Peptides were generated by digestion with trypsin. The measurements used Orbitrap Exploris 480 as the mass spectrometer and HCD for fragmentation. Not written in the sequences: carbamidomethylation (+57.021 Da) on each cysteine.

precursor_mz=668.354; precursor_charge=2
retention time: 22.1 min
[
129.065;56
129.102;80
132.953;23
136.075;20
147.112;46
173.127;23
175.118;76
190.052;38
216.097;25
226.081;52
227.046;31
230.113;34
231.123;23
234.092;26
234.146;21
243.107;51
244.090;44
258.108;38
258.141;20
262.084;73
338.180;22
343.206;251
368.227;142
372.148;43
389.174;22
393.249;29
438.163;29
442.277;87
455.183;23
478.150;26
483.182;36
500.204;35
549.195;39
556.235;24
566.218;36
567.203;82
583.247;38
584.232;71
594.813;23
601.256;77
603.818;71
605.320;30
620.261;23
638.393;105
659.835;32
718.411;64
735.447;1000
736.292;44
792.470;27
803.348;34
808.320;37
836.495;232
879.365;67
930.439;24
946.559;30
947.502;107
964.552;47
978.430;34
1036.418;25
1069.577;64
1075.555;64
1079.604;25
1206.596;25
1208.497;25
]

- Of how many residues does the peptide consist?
  Peptide length = 13 residues.

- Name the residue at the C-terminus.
  R (arginine).

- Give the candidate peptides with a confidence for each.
  1. GAENQTPPVVPAR, probability 99%

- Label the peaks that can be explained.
  m/z 175.118: y1+
m/z 343.206: y3+
m/z 442.277: y4+
m/z 638.393: y6+
m/z 735.447: y7+
m/z 368.227: y7++
m/z 836.495: y8+
m/z 964.552: y9+
m/z 129.065: b2+
m/z 258.108: b3+
m/z 372.148: b4+
m/z 500.204: b5+
m/z 601.256: b6+
m/z 718.411: y7-NH3+
m/z 483.182: b5-NH3+
m/z 583.247: b6-H2O+
m/z 584.232: b6-NH3+
m/z 230.113: a3+
m/z 659.835: prec-NH3++
m/z 216.097: internal EN-CO
m/z 226.081: internal EN-H2O
m/z 243.107: internal NQ
m/z 244.090: internal EN
m/z 393.249: internal PPVV

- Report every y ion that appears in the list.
  y1, y3, y4, y6, y7, y8 and y9.

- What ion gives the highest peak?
  m/z 735.447 = y7+; the last 7 residues (PPVVPAR), charge 1+.

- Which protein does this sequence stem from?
  Tight junction protein ZO-1 (zoo-1, Q8I103), residues 967 to 979.